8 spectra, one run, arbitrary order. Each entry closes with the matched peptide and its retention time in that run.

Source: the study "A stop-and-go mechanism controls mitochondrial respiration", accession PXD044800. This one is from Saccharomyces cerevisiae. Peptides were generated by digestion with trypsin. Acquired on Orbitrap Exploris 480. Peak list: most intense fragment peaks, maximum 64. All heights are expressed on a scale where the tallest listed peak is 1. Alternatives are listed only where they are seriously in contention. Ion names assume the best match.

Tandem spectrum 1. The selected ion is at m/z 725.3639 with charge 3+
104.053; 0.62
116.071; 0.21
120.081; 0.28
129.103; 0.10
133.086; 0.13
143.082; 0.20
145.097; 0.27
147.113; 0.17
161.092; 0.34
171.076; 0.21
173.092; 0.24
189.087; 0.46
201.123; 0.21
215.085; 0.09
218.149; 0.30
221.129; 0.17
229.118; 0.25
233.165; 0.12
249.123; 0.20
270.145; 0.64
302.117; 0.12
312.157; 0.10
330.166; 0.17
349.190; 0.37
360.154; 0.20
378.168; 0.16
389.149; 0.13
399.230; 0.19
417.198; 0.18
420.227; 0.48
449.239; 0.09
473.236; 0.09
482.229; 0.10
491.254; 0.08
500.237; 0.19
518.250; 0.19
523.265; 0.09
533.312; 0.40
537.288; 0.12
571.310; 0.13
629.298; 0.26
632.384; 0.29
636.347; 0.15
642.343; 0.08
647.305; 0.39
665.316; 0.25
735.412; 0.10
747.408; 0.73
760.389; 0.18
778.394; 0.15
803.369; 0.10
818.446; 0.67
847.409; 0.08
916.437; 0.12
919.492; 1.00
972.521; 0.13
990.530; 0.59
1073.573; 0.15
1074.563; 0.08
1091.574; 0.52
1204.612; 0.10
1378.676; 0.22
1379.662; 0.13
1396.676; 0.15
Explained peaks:
147.113: y1 +K
218.149: y2 +A
349.190: y3 +M
420.227: y4 +A
533.312: y5 +L
632.384: y6 +V
747.408: y7 +D
818.446: y8 +A
919.492: y9 +T
990.530: y10 +A
1091.574: y11 +T
1396.676: y14 +SSM
189.087: b2 +ST
417.198: b4 +VE
518.250: b5 +T
665.316: b6 +F
778.394: b7 +I
129.103: y1-H2O
201.123: y2-NH3
972.521: y10-H2O
1073.573: y11-H2O
537.288: y11-H2O 2+
1204.612: y12-H2O
1378.676: y14-H2O
1379.662: y14-NH3
171.076: b2-H2O
270.145: b3-H2O
500.237: b5-H2O
647.305: b6-H2O
760.389: b7-H2O
161.092: a2
145.097: TA-CO internal
173.092: TA internal
221.129: TF-CO internal
229.118: VE internal
249.123: TF internal
312.157: TVE-H2O internal
330.166: TVE internal
360.154: ETF-H2O internal
378.168: ETF internal
449.239: TFIS internal
491.254: ETFI internal
104.053: immonium M
120.081: immonium F
What it could be:
- STVETFISSMTATADVLAMAK (confidence 0.99)
Retention time: 154.9 min

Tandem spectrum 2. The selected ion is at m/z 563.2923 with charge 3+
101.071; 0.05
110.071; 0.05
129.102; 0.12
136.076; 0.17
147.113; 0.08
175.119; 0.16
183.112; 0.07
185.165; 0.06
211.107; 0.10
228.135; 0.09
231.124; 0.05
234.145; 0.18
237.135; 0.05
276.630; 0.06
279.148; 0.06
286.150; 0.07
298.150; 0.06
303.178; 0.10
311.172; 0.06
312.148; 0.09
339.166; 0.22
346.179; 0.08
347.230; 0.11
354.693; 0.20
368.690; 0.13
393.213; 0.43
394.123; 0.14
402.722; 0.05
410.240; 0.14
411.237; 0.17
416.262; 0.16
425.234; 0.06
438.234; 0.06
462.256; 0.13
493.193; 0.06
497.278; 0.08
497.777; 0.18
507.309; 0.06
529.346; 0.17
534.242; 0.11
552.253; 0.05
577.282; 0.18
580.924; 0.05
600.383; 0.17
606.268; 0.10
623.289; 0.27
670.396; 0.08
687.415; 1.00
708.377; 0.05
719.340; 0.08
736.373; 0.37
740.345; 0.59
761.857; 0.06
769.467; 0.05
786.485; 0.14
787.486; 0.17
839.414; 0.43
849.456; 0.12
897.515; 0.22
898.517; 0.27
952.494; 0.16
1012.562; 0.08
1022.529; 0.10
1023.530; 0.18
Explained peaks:
147.113: y1 +K
234.145: y2 +S
347.230: y3 +L
462.256: y4 +D
577.282: y5 +D
740.345: y6 +Y
839.414: y7 +V
952.494: y8 +I
552.253: b5
276.630: b5 2+
623.289: b6 +A
312.148: b6 2+
736.373: b7 +L
368.690: b7 2+
849.456: b8 +I
425.234: b8 2+
129.102: y1-H2O
534.242: b5-H2O
606.268: b6-NH3
719.340: b7-NH3
708.377: a7
394.123: YDD internal
493.193: VYDD internal
110.071: immonium H
136.076: immonium Y
What it could be:
- DNGKHALIVYDDLSK (confidence 0.99)
Retention time: 83.2 min

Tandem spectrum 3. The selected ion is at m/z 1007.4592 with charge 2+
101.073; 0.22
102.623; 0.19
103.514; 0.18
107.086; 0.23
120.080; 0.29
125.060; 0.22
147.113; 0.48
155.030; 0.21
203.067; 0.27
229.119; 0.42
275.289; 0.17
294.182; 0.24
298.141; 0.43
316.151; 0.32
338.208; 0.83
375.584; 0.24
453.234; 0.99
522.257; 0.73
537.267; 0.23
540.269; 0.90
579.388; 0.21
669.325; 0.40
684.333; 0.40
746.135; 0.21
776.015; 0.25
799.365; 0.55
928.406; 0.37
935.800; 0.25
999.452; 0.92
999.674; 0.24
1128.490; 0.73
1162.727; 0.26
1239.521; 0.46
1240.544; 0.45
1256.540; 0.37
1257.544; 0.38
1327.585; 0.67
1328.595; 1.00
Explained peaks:
147.113: y1 +K
294.182: y2 +F
537.267: y4 +NE
684.333: y5 +F
799.365: y6 +D
928.406: y7 +E
999.452: y8 +A
1128.490: y9 +E
1256.540: y10 +Q
1327.585: y11 +A
338.208: b3 +[Gln->pyro-Glu]-QLL
453.234: b4 +D
540.269: b5 +S
1239.521: y10-NH3
522.257: b5-H2O
669.325: b6-H2O
203.067: DS internal
229.119: LD internal
298.141: LDS-H2O internal
316.151: LDS internal
120.080: immonium F
1257.544: y10 isotope
1328.595: y11 isotope
What it could be:
- [Gln->pyro-Glu]-QLLDSFAQEAEDFNEFK (confidence 0.99)
Retention time: 152.4 min

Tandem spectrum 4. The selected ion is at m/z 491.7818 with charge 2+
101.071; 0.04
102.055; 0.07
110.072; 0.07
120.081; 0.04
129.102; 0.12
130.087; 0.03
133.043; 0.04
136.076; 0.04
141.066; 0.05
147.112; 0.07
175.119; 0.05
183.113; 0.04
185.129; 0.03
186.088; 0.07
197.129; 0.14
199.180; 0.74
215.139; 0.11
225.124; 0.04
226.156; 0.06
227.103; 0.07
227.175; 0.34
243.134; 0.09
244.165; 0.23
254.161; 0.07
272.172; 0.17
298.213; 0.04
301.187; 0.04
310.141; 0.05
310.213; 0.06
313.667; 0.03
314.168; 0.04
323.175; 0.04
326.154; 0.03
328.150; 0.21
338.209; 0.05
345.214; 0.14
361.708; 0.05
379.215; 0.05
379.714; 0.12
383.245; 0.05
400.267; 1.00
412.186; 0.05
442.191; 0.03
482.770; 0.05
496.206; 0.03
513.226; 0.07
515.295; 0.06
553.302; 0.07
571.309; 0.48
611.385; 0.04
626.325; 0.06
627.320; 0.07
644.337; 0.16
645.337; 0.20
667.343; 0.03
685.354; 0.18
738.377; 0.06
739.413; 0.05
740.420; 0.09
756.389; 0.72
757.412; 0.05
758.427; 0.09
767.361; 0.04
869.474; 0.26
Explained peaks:
147.112: y1 +K
244.165: y2 +P
345.214: y3 +T
571.309: y5 +PE
685.354: y6 +N
756.389: y7 +A
869.474: y8 +L
227.175: b2 +LL
298.213: b3 +A
129.102: y1-H2O
130.087: y1-NH3
226.156: y2-H2O
553.302: y5-H2O
667.343: y6-H2O
738.377: y7-H2O
199.180: a2
185.129: LA internal
186.088: AN internal
227.103: PE internal
310.141: PET-H2O internal
328.150: PET internal
412.186: ANPE internal
442.191: NPET internal
102.055: immonium E
What it could be:
- LLANPETPK (confidence 0.99)
Retention time: 53.3 min

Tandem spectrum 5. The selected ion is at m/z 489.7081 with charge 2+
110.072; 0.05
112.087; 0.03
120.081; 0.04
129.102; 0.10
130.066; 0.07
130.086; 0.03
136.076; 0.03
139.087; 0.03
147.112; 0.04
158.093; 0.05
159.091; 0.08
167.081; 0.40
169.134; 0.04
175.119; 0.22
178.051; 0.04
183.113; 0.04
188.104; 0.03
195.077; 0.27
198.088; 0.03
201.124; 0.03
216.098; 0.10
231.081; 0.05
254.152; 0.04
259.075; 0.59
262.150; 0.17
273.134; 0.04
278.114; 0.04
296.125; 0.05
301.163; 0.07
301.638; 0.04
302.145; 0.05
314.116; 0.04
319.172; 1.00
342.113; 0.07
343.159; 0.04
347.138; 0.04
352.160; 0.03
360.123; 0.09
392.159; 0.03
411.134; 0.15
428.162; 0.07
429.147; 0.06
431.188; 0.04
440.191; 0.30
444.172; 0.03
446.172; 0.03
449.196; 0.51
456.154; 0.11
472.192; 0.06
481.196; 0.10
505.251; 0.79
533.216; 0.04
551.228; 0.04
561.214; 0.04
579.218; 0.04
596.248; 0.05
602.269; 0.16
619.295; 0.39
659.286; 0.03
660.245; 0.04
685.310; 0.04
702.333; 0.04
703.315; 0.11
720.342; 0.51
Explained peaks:
175.119: y1 +R
262.150: y2 +S
319.172: y3 +G
505.251: y4 +W
619.295: y5 +N
720.342: y6 +T
259.075: b2 +[Gln->pyro-Glu]-QM[Oxidation]
360.123: b3 +T
660.245: b5 +NW
158.093: y1-NH3
301.163: y3-H2O
302.145: y3-NH3
602.269: y5-NH3
301.638: y5-NH3 2+
702.333: y6-H2O
703.315: y6-NH3
352.160: y6-NH3 2+
195.077: b2-CH4SO
296.125: b3-CH4SO
342.113: b3-H2O
456.154: b4-H2O
596.248: b5-CH4SO
231.081: a2
481.196: prec-NH3 2+
188.104: TN-CO internal
198.088: TN-H2O internal
216.098: TN internal
112.087: immonium R-NH3
159.091: immonium W
What it could be:
- [Gln->pyro-Glu]-QM[Oxidation]TNWGSR (confidence 0.99)
Retention time: 57.3 min

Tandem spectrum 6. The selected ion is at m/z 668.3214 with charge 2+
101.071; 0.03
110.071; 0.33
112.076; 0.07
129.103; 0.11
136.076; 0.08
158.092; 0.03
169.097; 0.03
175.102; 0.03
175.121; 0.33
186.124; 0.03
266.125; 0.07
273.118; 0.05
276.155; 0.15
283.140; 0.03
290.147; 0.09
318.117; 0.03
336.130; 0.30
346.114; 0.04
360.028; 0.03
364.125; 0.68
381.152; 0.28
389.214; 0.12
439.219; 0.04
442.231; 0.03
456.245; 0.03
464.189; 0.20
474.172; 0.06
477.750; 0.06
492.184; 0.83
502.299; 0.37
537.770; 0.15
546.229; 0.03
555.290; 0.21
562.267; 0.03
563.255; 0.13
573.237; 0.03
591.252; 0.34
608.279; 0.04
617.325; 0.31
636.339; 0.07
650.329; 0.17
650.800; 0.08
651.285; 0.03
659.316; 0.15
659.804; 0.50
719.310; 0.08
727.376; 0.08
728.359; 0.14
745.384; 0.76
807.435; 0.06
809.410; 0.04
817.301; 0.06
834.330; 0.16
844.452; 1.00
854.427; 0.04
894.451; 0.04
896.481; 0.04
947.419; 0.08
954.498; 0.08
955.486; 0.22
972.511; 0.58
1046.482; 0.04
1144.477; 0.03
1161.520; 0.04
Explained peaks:
175.121: y1 +R
290.147: y2 +D
389.214: y3 +V
502.299: y4 +L
617.325: y5 +D
745.384: y6 +Q
844.452: y7 +V
972.511: y8 +Q
555.290: y9 2+ +H
364.125: b3 +[Gln->pyro-Glu]-QDH
492.184: b4 +Q
591.252: b5 +V
719.310: b6 +Q
834.330: b7 +D
947.419: b8 +L
1046.482: b9 +V
1161.520: b10 +D
158.092: y1-NH3
273.118: y2-NH3
727.376: y6-H2O
728.359: y6-NH3
954.498: y8-H2O
955.486: y8-NH3
477.750: y8-H2O 2+
346.114: b3-H2O
474.172: b4-H2O
573.237: b5-H2O
336.130: a3
464.189: a4
563.255: a5
659.316: prec-H2O 2+
659.804: prec-NH3 2+
266.125: HQ internal
381.152: DHQ internal
456.245: VQDL internal
101.071: immonium Q
110.071: immonium H
What it could be:
- [Gln->pyro-Glu]-QDHQVQDLVDR (confidence 0.90)
Retention time: 77.3 min

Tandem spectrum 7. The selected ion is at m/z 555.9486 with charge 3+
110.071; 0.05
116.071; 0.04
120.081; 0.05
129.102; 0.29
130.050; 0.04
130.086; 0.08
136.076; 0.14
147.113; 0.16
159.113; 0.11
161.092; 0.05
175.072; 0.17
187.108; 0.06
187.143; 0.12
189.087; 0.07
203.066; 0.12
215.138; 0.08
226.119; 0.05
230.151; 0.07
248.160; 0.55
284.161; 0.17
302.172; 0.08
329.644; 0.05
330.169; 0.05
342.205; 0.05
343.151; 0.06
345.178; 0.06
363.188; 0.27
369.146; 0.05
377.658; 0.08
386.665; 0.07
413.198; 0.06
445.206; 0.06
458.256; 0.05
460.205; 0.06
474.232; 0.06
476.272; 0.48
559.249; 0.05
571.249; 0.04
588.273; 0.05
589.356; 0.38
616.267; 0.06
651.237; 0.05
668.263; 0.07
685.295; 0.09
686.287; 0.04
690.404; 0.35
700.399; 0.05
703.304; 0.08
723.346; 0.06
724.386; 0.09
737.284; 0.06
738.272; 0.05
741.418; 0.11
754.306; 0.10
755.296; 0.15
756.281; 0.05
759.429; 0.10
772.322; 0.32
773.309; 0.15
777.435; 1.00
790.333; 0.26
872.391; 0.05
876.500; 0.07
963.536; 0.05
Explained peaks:
147.113: y1 +K
248.160: y2 +T
363.188: y3 +D
476.272: y4 +L
589.356: y5 +I
690.404: y6 +T
777.435: y7 +S
876.500: y8 +V
963.536: y9 +S
203.066: b2 +DS
445.206: b4 +NK
559.249: b5 +N
616.267: b6 +G
703.304: b7 +S
790.333: b8 +S
129.102: y1-H2O
130.086: y1-NH3
230.151: y2-H2O
116.071: y2-NH3 2+
345.178: y3-H2O
759.429: y7-H2O
685.295: b7-H2O
343.151: b7-H2O 2+
772.322: b8-H2O
773.309: b8-NH3
386.665: b8-H2O 2+
175.072: a2
588.273: a6
159.113: SV-CO internal
161.092: ST-CO internal
187.108: SV internal
187.143: TI-CO internal
189.087: ST internal
215.138: TI internal
284.161: STI-H2O internal
302.172: STI internal
330.169: LDT internal
342.205: ILD internal
What it could be:
- DSNKNGSSVSTILDTK (confidence 0.99)
Retention time: 73.7 min

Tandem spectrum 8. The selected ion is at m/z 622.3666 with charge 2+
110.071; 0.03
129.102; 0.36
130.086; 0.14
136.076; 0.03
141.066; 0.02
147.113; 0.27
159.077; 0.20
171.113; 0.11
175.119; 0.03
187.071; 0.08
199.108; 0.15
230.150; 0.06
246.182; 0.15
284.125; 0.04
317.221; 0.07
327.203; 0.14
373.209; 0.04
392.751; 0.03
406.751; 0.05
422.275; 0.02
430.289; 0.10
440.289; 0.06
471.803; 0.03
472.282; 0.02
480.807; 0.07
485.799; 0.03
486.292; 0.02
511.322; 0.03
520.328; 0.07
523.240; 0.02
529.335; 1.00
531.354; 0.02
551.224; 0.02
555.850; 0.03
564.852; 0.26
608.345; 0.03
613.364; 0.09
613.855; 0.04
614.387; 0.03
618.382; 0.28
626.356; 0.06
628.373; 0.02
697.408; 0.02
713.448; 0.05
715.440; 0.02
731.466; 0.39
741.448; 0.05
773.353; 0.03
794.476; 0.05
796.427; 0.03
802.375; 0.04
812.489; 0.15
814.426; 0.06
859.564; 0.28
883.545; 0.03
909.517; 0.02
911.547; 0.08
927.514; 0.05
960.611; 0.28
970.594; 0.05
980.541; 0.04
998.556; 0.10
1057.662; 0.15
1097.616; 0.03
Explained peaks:
147.113: y1 +K
246.182: y2 +V
317.221: y3 +A
531.354: y5 +TL
618.382: y6 +S
731.466: y7 +I
859.564: y8 +K
430.289: y8 2+
960.611: y9 +T
480.807: y9 2+
1057.662: y10 +P
529.335: y10 2+
564.852: y11 2+ +A
187.071: b2 +DA
284.125: b3 +P
626.356: b6 +TKI
814.426: b8 +ST
927.514: b9 +L
998.556: b10 +A
1097.616: b11 +V
129.102: y1-H2O
130.086: y1-NH3
713.448: y7-H2O
471.803: y9-H2O 2+
520.328: y10-H2O 2+
555.850: y11-H2O 2+
608.345: b6-H2O
796.427: b8-H2O
909.517: b9-H2O
980.541: b10-H2O
159.077: a2
613.364: prec-H2O 2+
613.855: prec-NH3 2+
171.113: AV internal
199.108: PT internal
230.150: TK internal
327.203: PTK internal
373.209: STLA internal
440.289: PTKI internal
What it could be:
- DAPTKISTLAVK (confidence 0.99)
Retention time: 66.7 min